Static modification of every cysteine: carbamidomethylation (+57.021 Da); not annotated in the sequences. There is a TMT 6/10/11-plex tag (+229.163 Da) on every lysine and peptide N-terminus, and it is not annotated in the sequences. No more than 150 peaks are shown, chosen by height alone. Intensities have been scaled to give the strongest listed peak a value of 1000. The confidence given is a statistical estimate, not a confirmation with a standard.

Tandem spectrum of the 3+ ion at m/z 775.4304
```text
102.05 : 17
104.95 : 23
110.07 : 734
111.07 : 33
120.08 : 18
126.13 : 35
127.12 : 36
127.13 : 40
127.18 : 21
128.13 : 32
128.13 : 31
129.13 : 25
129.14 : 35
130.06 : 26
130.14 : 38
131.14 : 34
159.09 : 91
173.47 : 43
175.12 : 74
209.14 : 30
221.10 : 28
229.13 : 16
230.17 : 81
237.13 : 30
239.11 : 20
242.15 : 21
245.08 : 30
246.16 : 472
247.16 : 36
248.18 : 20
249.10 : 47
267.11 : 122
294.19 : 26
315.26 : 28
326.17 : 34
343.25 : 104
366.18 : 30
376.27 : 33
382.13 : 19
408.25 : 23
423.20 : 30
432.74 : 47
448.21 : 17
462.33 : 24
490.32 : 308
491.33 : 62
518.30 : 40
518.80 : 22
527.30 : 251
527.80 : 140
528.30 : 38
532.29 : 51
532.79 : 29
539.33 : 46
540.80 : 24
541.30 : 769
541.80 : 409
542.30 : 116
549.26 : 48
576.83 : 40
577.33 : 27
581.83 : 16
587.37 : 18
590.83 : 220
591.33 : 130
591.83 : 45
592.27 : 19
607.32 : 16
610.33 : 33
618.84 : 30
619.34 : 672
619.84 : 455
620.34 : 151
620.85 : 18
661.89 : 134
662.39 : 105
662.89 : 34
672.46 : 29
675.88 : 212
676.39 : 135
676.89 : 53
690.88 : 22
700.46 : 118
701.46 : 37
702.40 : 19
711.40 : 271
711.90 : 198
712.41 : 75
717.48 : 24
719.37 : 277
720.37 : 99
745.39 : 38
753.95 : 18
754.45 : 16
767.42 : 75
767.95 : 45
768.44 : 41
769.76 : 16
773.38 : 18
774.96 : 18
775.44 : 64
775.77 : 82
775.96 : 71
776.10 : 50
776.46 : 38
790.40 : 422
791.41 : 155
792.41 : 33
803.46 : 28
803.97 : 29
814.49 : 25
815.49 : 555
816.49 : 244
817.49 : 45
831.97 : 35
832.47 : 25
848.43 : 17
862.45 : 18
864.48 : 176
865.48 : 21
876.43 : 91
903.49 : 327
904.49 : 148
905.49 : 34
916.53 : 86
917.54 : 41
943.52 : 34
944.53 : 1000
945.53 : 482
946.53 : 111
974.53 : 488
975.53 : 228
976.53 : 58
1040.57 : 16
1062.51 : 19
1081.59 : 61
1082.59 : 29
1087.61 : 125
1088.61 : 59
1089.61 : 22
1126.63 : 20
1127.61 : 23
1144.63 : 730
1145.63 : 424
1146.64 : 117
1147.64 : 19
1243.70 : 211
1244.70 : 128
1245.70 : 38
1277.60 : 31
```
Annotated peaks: 175.12 is y1, 246.16 is y2, 448.21 is y4, 549.26 is y5, 719.37 is y7, 790.40 is y8, 903.49 is y9, 974.53 is y10, 1087.61 is y11, 1144.63 is y12, 1243.70 is y13, 690.88 is y14 2+, 343.25 is b1, 490.32 is b2, 587.37 is b3, 700.46 is b4, 815.49 is b5, 944.53 is b6, 1081.59 is b7, 541.30 is b7 2+, 590.83 is b8 2+, 619.34 is b9 2+, 675.88 is b10 2+, 711.40 is b11 2+, 767.95 is b12 2+, 803.46 is b13 2+, 831.97 is b14 2+, 229.13 is y2-NH3, 773.38 is y8-NH3, 1126.63 is y12-H2O, 1127.61 is y12-NH3, 532.29 is b7-H2O 2+, 581.83 is b8-H2O 2+, 610.33 is b9-H2O 2+, 702.40 is b11-H2O 2+, 315.26 is a1, 462.33 is a2, 672.46 is a4, 916.53 is a6, 769.76 is precursor-NH3 3+, 209.14 is int HV-CO, 237.13 is int HV, 239.11 is int EH-CO, 242.15 is int GIA, 245.08 is int DE, 249.10 is int EH-H2O, 267.11 is int EH, 326.17 is int PID, 366.18 is int EHV, 382.13 is int DEH, 423.20 is int EHVG, 592.27 is int PIDEH, 102.05 is imm E, 110.07 is imm H, 120.08 is imm F, 230.17 is cleaved tag, 126.13 is reporter, 127.12 is reporter, 127.13 is reporter, 128.13 is reporter, 128.13 is reporter, 129.13 is reporter, 129.14 is reporter, 130.14 is reporter, 131.14 is reporter, 111.07 is imm H isotope, 247.16 is y2 isotope, 491.33 is b2 isotope, 532.79 is b7-H2O 2+ isotope, 541.80 is b7 2+ isotope, 542.30 is b7 2+ 2nd isotope, 591.33 is b8 2+ isotope, 591.83 is b8 2+ 2nd isotope, 619.84 is b9 2+ isotope, 620.34 is b9 2+ 2nd isotope, 620.85 is b9 2+ 3rd isotope, 676.39 is b10 2+ isotope, 676.89 is b10 2+ 2nd isotope, 701.46 is b4 isotope, 711.90 is b11 2+ isotope, 712.41 is b11 2+ 2nd isotope, 720.37 is y7 isotope, 768.44 is b12 2+ isotope, 791.41 is y8 isotope, 792.41 is y8 2nd isotope, 803.97 is b13 2+ isotope, 816.49 is b5 isotope, 817.49 is b5 2nd isotope, 832.47 is b14 2+ isotope, 904.49 is y9 isotope, 905.49 is y9 2nd isotope, 917.54 is a6 isotope, 945.53 is b6 isotope, 946.53 is b6 2nd isotope, 975.53 is y10 isotope, 976.53 is y10 2nd isotope, 1082.59 is b7 isotope, 1088.61 is y11 isotope, 1089.61 is y11 2nd isotope, 1145.63 is y12 isotope, 1146.64 is y12 2nd isotope, 1147.64 is y12 3rd isotope, 1244.70 is y13 isotope, 1245.70 is y13 2nd isotope
Proposed peptide: LFPIDEHVGIAIAGLTSDAR, 99%
Modifications: only the fixed ones
Monoisotopic mass: 2323.2739 Da
Matched intensity: 86%
Source protein: Proteasome subunit alpha type (CTHT_0028210, G0S7I0)
Taxon: Chaetomium thermophilum
Neutral mass: 2323.269 Da
Stretches of unproven order: S17-D18

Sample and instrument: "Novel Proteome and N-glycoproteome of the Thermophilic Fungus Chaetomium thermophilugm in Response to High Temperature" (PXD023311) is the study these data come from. Biological source: Thermochaetoides thermophila. Conditions of this sample: strain: CGMCC 3.17990; material: mycelium; medium: CCM medium; time: 3 days growth; temperature: 30, 50 and 55 °C mixed in one TMT set; fraction: 12. Protein cleavage by trypsin. Instrument = Q Exactive Plus; fragmentation = HCD.